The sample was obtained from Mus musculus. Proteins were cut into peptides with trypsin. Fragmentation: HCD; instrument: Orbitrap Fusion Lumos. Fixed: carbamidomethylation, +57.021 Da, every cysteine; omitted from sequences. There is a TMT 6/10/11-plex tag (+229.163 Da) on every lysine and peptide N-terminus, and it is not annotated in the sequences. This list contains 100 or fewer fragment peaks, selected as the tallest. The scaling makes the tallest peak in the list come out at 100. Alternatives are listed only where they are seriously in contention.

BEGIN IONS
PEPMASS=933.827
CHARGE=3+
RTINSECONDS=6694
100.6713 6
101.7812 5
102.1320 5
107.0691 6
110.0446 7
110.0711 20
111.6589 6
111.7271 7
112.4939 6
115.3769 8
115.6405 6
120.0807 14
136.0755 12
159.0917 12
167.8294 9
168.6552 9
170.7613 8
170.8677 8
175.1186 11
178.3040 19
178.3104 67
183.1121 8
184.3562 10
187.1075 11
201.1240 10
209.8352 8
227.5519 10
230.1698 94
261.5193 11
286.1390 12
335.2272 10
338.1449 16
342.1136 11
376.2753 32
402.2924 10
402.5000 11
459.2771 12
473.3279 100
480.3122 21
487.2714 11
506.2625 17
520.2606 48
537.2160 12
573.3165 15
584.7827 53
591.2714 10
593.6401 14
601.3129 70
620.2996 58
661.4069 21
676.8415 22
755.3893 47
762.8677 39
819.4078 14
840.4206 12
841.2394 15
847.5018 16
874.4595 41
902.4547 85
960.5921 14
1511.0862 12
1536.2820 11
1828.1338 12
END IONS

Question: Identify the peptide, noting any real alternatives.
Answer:
* EGANPGFHEAIGDIMALSVSTPK	firm

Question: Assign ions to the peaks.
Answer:
376.2753: y1
473.3279: y2
661.4069: y4
847.5018: y6
960.5921: y7
487.2714: b3
601.3129: b4
755.3893: b6
902.4547: b7
520.2606: b8 2+
584.7827: b9 2+
620.2996: b10 2+
676.8415: b11 2+
762.8677: b13 2+
819.4078: b14 2+
459.2771: a3
573.3165: a4
874.4595: a7
183.1121: LS-H2O internal
187.1075: SV internal
201.1240: LS internal
286.1390: IGD internal
338.1449: HEA internal
110.0711: immonium H
120.0807: immonium F
230.1698: tag ion

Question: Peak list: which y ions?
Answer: y1, y2, y4, y6 and y7.